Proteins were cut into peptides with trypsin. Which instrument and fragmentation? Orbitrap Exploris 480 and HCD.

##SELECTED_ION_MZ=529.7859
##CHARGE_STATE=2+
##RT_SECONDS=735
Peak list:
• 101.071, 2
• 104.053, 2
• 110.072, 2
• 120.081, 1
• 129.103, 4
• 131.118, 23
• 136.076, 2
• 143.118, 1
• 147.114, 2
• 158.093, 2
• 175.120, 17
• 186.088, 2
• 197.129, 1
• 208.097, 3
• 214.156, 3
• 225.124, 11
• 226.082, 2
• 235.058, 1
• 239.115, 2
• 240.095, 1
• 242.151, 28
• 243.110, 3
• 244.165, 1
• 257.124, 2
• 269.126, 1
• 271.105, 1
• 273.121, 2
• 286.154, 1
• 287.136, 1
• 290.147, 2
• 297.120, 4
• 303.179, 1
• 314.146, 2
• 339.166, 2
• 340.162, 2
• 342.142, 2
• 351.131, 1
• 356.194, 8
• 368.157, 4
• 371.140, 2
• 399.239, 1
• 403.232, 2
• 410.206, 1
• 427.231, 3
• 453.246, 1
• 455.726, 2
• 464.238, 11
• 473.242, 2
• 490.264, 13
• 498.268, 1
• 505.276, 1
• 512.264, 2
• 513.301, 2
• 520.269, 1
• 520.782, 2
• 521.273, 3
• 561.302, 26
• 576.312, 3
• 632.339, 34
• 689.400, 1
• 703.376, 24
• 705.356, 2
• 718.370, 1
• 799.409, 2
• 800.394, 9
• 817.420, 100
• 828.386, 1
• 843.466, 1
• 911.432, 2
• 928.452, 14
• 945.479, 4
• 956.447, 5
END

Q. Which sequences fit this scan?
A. LQNAAASIDR
Certainty: very high
Runners-up: -

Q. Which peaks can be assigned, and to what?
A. y1 175.120, y2 290.147, y3 403.232, y4 490.264, y5 561.302, y6 632.339, y7 703.376, y8 817.420, y9 945.479, y9^2 473.242, b2 242.151, b3 356.194, b4 427.231, b5 498.268, y1-NH3 158.093, y2-NH3 273.121, y8-H2O 799.409, y8-NH3 800.394, y9-NH3 928.452, y9-H2O^2 464.238, b2-NH3 225.124, b3-NH3 339.166, b4-NH3 410.206, a2 214.156, a4 399.239, parent-H2O^2 520.782, parent-NH3^2 521.273, int NA 186.088, int QN 243.110, int NAA 257.124, int QNA 314.146, immonium Q 101.071

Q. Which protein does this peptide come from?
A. L-lactate permease (DVU_2683, Q728C1, Nitratidesulfovibrio vulgaris), residues 476 to 485.

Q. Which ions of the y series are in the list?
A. y1, y2, y3, y4, y5, y6, y7, y8 and y9.

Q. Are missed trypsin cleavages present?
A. Missed cleavages: none.